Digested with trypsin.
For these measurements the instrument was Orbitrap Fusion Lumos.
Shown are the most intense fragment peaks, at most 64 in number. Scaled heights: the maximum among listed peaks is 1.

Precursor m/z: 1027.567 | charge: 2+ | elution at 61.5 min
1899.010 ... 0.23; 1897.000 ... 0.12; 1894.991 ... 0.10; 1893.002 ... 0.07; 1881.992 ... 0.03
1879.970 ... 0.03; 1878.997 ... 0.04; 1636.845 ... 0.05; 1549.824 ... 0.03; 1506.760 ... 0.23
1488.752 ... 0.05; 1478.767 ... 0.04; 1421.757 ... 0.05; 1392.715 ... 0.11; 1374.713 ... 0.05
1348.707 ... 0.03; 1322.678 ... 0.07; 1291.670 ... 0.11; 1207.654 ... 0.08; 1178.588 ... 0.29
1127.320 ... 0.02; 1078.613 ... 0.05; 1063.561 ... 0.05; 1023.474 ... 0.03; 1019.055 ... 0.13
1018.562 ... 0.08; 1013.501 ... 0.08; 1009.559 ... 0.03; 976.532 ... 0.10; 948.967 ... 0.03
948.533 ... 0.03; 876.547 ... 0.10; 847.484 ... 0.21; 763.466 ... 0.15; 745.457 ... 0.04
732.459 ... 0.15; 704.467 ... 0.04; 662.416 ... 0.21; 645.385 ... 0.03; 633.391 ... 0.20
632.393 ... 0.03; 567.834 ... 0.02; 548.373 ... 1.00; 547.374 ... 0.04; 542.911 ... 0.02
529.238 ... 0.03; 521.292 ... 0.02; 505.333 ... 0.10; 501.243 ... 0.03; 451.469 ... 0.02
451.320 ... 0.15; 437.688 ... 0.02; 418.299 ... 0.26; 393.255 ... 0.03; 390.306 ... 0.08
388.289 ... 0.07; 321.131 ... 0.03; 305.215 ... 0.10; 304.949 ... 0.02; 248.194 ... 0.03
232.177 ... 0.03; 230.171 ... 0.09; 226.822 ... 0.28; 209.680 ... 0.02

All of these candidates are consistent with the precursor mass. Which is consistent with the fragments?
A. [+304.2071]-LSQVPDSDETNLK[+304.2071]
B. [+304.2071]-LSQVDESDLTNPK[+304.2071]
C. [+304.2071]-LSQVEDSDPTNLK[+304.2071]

The peptide is [+304.2071]-LSQVDESDLTNPK[+304.2071] (B). Count of matched b and y ions: 9 for A, 21 for B and 14 for C.

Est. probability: 99%
Explained peaks:
305.215	cleaved tag
390.306	a(1)+
418.299	b(1)+
451.320	y(1)+
505.333	b(2)+
548.373	y(2)+
633.391	b(3)+
645.385	y(3)-NH3+
662.416	y(3)+
704.467	a(4)+
732.459	b(4)+
745.457	y(4)-H2O+
763.466	y(4)+
847.484	b(5)+
876.547	y(5)+
948.533	a(6)+
976.532	b(6)+
1018.562	precursor-H2O++
1019.055	precursor-NH3++
1063.561	b(7)+
1078.613	y(7)+
1178.588	b(8)+
1207.654	y(8)+
1291.670	b(9)+
1322.678	y(9)+
1374.713	b(10)-H2O+
1392.715	b(10)+
1421.757	y(10)+
1478.767	a(11)+
1488.752	b(11)-H2O+
1506.760	b(11)+
1636.845	y(12)+